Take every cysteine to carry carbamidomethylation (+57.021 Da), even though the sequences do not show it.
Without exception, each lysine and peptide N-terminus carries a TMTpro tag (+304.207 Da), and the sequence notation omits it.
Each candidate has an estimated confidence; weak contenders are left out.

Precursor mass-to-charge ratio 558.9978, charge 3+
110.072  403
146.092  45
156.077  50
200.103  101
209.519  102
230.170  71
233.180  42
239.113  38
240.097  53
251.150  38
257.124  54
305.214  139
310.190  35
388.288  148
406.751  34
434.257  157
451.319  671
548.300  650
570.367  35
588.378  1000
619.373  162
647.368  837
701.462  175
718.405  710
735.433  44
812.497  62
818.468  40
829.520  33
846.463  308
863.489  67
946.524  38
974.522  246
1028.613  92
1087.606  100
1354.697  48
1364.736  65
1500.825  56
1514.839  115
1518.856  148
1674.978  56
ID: ENVAQQLHK [99%]
Monoisotopic mass: 1673.9710 Da | Mass error: +0.3 ppm | Share of listed intensity explained: 84% | Order not shown by the fragments: none
What each peak is: y2 (588.378), b3 (647.368), b4 (718.405), y1 (451.319), b2 (548.300), imm H (110.072), b5 (846.463), b6 (974.522), y3 (701.462), a3 (619.373), b1 (434.257), intact tag (305.214), int(AQ) (200.103), b7 (1087.606), y6 (1028.613), y4-NH3 (812.497), prec (1674.978), int(QQ) (257.124), a5 (818.468), a6 (946.524), int(LH) (251.150), y2-H2O (570.367), y4-NH3 2+ (406.751), y4 (829.520)

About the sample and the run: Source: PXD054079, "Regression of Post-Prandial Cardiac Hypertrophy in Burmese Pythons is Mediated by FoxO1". Taxonomy: Python bivittatus. Conditions of this sample: material: heart ventricle tissue; mixed: pooled feeding timepoints (TMT multiplex). Protease: trypsin. MS instrument: Q Exactive HF-X. Where isotope peaks gave a fragment's charge, it was converted to its singly charged m/z.